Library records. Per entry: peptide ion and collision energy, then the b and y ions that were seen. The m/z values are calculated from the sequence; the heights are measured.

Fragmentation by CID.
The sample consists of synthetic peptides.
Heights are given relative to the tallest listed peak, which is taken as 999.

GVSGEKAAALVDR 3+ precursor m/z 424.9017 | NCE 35
157.097   110 b2
175.119   30 y1
195.111   20 y3²⁺
244.129   30 b3
251.653   120 y4²⁺
287.171   90 y5²⁺
290.146   100 y2
322.690   40 y6²⁺
350.685   70 b8²⁺
386.203   150 b9²⁺
389.214   480 y3
430.193   10 b5
442.745   230 b10²⁺
486.777   30 y9²⁺
492.280   90 b11²⁺
502.298   170 y4
515.288   150 y10²⁺
549.793   40 b12²⁺
558.288   20 b6
558.804   999 y11²⁺
573.336   90 y5
608.338   10 y12²⁺
629.325   20 b7
700.362   50 b8
771.400   90 b9
884.484   10 b10

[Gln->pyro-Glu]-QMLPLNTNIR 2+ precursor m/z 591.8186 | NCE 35
175.119   20 y1
243.080   10 b2
288.203   30 y2
356.164   40 b3
402.246   30 y3
414.240   999 y7²⁺
453.217   20 b4
470.782   110 y8²⁺
503.294   90 y4
536.303   30 y9²⁺
566.301   80 b5
617.337   100 y5
680.344   20 b6
730.421   20 y6
781.391   50 b7
827.473   160 y7
895.434   20 b8
1008.518   40 b9

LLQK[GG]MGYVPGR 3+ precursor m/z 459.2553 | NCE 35
165.100   50 y3²⁺
175.119   20 y1
214.634   40 y4²⁺
227.175   100 b2
232.140   20 y2
296.166   40 y5²⁺
324.677   20 y6²⁺
329.193   999 y3
355.234   110 b3
364.710   60 b5²⁺
390.197   50 y7²⁺
393.221   100 b6²⁺
428.262   230 y4
474.752   60 b7²⁺
511.266   180 y8²⁺
524.286   480 b8²⁺
575.295   430 y9²⁺
591.325   120 y5
597.372   50 b4
631.837   60 y10²⁺
648.346   190 y6
728.412   50 b5
785.434   40 b6
948.497   40 b7
1047.566   20 b8

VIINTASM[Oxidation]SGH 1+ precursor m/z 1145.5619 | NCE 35
440.287   30 b4
447.166   200 y4
534.198   649 y5
541.334   280 b5
605.235   340 y6
612.372   190 b6
699.404   110 b7
706.282   420 y7
820.325   679 y8
846.439   200 b8
933.409   999 y9
990.492   300 b10
1046.494   250 y10

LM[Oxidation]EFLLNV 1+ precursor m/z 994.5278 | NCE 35
390.169   60 b3
458.297   30 y4
537.238   180 b4
605.366   170 y5
650.322   509 b5
734.408   130 y6
763.406   999 b6
877.449   989 b7
881.444   20 y7

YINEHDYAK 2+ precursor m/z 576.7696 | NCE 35
218.150   107 y2
248.624   36 y4²⁺
277.155   232 b2
317.153   18 y5²⁺
329.153   143 b5²⁺
381.213   375 y3
391.198   125 b3
438.696   339 y7²⁺
468.198   143 b7²⁺
495.238   196 y8²⁺
496.240   678 y4
503.717   143 b8²⁺
520.240   54 b4
633.299   375 y5
657.299   107 b5
762.342   268 y6
772.326   357 b6
876.385   999 y7
935.389   161 b7
989.469   18 y8
1006.427   268 b8

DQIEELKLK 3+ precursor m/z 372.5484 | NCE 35
130.602   80 y2²⁺
147.113   140 y1
244.093   280 b2
251.192   150 y4²⁺
260.197   80 y2
315.713   70 y5²⁺
357.177   110 b3
380.234   190 y6²⁺
388.292   50 y3
428.724   40 b7²⁺
436.776   999 y7²⁺
485.266   70 b8²⁺
486.219   50 b4
500.806   30 y8²⁺
501.376   100 y4
615.262   40 b5
630.419   70 y5